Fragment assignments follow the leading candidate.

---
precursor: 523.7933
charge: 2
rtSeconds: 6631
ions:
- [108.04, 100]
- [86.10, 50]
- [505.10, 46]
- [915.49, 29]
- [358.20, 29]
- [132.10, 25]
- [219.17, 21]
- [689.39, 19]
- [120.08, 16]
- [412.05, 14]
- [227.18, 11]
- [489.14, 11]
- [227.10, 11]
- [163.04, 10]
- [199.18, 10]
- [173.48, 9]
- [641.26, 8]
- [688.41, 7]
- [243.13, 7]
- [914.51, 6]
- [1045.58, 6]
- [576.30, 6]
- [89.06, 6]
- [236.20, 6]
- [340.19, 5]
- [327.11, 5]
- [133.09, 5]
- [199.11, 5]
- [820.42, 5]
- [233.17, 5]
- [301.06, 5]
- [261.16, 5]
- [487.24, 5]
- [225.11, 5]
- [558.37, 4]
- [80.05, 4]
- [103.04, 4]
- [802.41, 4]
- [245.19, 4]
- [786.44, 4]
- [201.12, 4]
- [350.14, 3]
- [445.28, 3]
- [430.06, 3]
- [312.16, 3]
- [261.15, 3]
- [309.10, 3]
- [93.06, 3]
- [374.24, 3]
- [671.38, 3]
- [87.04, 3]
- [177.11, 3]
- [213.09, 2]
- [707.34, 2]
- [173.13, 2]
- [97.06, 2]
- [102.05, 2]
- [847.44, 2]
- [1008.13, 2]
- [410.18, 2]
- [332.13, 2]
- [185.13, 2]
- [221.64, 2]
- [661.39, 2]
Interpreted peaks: 132.10: y1 +I, 261.15: y2 +E, 358.20: y3 +P, 820.42: y7, 227.18: b2 +LL, 374.24: b3 +F, 576.30: b5 +SD, 689.39: b6 +L, 786.44: b7 +P, 915.49: b8 +E, 243.13: y2-H2O, 340.19: y3-H2O, 802.41: y7-H2O, 671.38: b6-H2O, 199.18: a2, 661.39: a6, 332.13: internal FSD-H2O, 350.14: internal FSD, 86.10: imm(L/I), 102.05: imm(E), 120.08: imm(F)
Peptide: LLFSDLPEI
ID confidence: high, 99%
Modifications: none
Theoretical neutral mass: 1045.5696 Da
Error: +2.4 ppm
Matched intensity: 40%
Bonds covered: 6 of 8
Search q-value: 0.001
Taxon: Homo sapiens
Measured neutral mass: 1045.572 Da

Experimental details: This one is from Homo sapiens. The sample: run type: fraction series; strain: SK-N-MC expressing HLA-A*02:01; material: cells; health: Ewing sarcoma; treatment: untreated; extract: HLA class I peptides (bb7.2 immunoprecipitation); fraction: 4. The experiment did not involve protease digestion of the sample. Mass spectrometer: Orbitrap Fusion.